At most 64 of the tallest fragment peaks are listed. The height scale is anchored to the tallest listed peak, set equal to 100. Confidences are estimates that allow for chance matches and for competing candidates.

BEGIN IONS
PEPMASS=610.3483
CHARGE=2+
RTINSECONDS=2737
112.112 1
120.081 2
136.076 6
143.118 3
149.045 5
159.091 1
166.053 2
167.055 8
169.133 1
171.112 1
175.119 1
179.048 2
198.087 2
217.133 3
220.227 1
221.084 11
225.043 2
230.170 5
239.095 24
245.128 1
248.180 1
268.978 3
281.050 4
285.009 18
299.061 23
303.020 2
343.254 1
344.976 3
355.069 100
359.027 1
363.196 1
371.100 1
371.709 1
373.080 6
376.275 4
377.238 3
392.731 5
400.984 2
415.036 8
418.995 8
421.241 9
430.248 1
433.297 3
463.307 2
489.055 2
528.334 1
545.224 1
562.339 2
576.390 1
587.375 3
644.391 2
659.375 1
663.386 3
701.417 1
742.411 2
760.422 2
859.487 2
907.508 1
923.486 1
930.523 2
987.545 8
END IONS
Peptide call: [TMT6plex]-FPIGGTGAGIT (prob. 85%); anything else (prob. 15%)
Mods: a TMT 6/10/11-plex tag on the N-terminus
Precursor mass error: +0.8 ppm
Matched intensity: 9%
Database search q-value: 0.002
Species: Oceanidesulfovibrio marinus
Neutral mass: 1218.682 Da
Order not fixed by the main ion series: P2-I3, T6-G7, I10-T11
Fragment annotation: b9 (987.545); tag ion (230.170); b1 (377.238); b3 (587.375); imm. F (120.081); b7 (859.487); b8 (930.523); b4 (644.391); b5 (701.417)

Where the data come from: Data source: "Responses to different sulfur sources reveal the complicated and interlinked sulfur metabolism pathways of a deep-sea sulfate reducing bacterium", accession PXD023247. Sample species: Oceanidesulfovibrio marinus. Sample details: run type: fraction series; strain: CS1; material: cells. The digest was prepared with trypsin. Instrument used: Q Exactive Plus. Fragmentation used: HCD.